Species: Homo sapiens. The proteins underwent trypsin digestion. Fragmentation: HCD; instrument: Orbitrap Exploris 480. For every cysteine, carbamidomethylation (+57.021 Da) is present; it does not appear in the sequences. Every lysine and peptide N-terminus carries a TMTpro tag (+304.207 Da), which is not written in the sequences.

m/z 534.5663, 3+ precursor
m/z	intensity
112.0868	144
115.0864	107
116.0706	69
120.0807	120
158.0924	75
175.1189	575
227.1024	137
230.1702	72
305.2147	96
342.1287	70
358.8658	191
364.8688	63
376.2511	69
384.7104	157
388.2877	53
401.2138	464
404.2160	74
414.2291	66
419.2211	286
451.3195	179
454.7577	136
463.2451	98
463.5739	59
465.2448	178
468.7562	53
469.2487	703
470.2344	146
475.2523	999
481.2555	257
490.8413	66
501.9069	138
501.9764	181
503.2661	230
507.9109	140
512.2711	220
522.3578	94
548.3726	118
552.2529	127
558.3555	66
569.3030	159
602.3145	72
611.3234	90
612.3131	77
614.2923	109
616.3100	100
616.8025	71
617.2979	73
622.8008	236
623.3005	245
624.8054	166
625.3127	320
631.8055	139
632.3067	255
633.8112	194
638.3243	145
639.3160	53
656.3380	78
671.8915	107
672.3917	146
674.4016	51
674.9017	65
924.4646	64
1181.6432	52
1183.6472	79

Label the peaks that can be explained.
175.1189	y1 +R
401.2138	y3 +PE
465.2448	b1 +C
612.3131	b2 +F
384.7104	b3^2 +R
158.0924	y1-NH3
470.2344	y4-H3PO4
569.3030	y5-H3PO4
419.2211	b4-H3PO4^2
468.7562	b5-H3PO4^2
552.2529	b6-H3PO4^2
501.9069	p-H3PO4^3
112.0868	immonium R-NH3
120.0807	immonium F
305.2147	whole tag

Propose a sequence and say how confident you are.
{"CFRS[+79.9663]VS[+79.9663]PER": "99%"}

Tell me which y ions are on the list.
y1 and y3.